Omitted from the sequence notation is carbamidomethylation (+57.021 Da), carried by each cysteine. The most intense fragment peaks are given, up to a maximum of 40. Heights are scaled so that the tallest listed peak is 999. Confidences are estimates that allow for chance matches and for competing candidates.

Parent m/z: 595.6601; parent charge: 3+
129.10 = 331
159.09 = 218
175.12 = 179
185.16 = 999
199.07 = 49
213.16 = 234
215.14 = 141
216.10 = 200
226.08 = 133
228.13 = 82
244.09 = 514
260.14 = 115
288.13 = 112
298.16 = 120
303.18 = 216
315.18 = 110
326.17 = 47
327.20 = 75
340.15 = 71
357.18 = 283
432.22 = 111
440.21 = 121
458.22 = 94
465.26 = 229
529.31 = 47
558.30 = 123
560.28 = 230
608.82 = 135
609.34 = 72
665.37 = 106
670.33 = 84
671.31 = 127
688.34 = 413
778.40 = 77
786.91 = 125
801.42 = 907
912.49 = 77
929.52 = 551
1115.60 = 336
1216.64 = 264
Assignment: VINELTWKLQQEQR
Certainty: firm
Modifications: none
Formula: C79H129N23O24
Calculated mass: 1783.9581 Da
Precursor error: +0.2 ppm
Share of listed intensity explained: 90%
Cleavages seen: 12 of 13
Precursor neutral mass: 1783.958 Da
Order taken from the database: V1-I2
Fragment annotation:
ion	m/z
y1	175.12
y2	303.18
y3	432.22
y4	560.28
y5	688.34
y6	801.42
y7	929.52
y7^2	465.26
y8	1115.60
y8^2	558.30
y9	1216.64
y9^2	608.82
y10^2	665.37
y12^2	786.91
b2	213.16
b3	327.20
y5-H2O	670.33
y5-NH3	671.31
y7-NH3	912.49
y12-NH3^2	778.40
a2	185.16
internal LT	215.14
internal NE-CO	216.10
internal NE-H2O	226.08
internal IN	228.13
internal NE	244.09
internal TW-CO	260.14
internal TW	288.13
internal WK	315.18
internal INE	357.18
internal NELT	458.22
internal LTWK	529.31
W immonium	159.09

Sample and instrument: Conditions of this sample: run type: standard. The spectra were recorded with HCD fragmentation. These are synthetic peptides, not a digest.